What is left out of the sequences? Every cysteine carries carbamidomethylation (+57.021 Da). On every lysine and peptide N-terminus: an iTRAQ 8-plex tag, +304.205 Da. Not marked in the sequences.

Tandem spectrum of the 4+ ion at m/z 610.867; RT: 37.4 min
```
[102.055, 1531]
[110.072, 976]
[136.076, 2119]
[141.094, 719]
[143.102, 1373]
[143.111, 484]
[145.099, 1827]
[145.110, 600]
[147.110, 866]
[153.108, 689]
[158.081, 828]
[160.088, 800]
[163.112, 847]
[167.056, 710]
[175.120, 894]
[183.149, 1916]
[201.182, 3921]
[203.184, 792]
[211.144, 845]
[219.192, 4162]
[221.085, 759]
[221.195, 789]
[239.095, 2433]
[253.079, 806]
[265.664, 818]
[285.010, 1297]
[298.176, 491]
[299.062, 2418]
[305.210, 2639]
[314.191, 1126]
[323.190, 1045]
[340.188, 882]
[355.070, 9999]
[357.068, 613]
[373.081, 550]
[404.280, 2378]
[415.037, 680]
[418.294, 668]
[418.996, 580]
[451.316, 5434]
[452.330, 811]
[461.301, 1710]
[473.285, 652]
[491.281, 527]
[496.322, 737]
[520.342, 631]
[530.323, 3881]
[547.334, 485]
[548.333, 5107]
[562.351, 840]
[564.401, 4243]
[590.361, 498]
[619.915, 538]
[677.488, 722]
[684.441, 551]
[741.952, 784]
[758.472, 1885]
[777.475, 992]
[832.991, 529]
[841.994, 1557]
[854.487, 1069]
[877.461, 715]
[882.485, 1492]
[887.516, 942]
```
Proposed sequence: VGSPIEADEKEIIK, probability 0.99
Molecular formula: C88[13C]21H186N25[15N]3O33; Theoretical neutral mass: 2439.4353 Da; Explained intensity: 41%; Bonds covered: 11 of 13; Precursor neutral mass: 2439.439 Da; Specificity: one end was not made by the enzyme; Order taken from the database: P4-I5, K10-E11
Assignments:
451.316: y1
548.333: b3
564.401: y2
530.323: b3-H2O
305.210: cleaved tag
404.280: b1
758.472: b5
461.301: b2
841.994: y9++
102.055: immonium E
882.485: b11++
777.475: y8++
887.516: b6
340.188: internal PIE
741.952: y7++
677.488: y3
520.342: a3
684.441: y6++
619.915: y5++
832.991: y9-H2O++
298.176: internal SPI

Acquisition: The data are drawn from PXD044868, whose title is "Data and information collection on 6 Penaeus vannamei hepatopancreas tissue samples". Sampled organism(s): Penaeus vannamei. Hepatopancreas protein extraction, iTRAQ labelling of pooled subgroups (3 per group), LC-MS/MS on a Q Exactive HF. The sample: material: hepatopancreas; treatment: white spot syndrome virus infection; time: 12 h post infection. Digest: trypsin. MS used: Q Exactive HF.